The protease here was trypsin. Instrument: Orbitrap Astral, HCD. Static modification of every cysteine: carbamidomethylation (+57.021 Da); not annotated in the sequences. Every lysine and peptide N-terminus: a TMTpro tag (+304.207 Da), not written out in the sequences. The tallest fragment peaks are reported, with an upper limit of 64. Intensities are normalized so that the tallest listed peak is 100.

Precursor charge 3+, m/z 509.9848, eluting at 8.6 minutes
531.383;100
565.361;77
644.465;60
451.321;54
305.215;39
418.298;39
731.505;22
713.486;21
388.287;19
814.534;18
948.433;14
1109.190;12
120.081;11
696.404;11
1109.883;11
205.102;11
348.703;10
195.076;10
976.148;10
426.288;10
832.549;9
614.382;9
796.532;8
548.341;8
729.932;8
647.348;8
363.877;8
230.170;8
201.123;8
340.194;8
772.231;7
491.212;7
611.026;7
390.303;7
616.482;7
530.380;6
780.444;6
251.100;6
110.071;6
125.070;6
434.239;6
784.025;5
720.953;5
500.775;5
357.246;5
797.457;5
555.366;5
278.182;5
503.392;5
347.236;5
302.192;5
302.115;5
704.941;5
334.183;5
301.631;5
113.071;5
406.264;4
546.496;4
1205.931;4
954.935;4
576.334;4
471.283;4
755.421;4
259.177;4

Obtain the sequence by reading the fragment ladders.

Charge 3+ and m/z 509.9848 put the neutral mass of the precursor at 1526.933 Da.

y series, C-terminal residue first, counted from water plus a proton (19.018):
y1 451.321: +432.303 = K(+304.21)
y2 565.361: +114.040 = N
y3 696.404: +131.043 = M
y4 797.457: +101.053 = T
Subtract the last y ion from the whole peptide (MH+): 730.48 = an unread stretch

The b series is read from the N-terminus and starts from a proton (1.007):
b1 418.298: +417.291 = L/I with the terminal +304.21
b2 531.383: +113.085 = L/I
b3 644.465: +113.082 = L/I
b4 731.505: +87.040 = S
b5 832.549: +101.044 = T
Step from the last b ion to MH+ less water: 677.38 = an unread stretch

The matching peptide is ILISTMNK; 1526.935 Da is its calculated mass. Telling L from I takes more than these masses.

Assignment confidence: near certain
Fragment assignments: 451.321 is y1, 565.361 is y2, 696.404 is y3, 348.703 is y3²⁺, 797.457 is y4, 418.298 is b1, 531.383 is b2, 644.465 is b3, 731.505 is b4, 832.549 is b5, 548.341 is y2-NH3, 340.194 is y3-NH3²⁺, 434.239 is y5-NH3²⁺, 713.486 is b4-H2O, 814.534 is b5-H2O, 390.303 is a1, 503.392 is a2, 616.482 is a3, 201.123 is IS internal, 305.215 is whole tag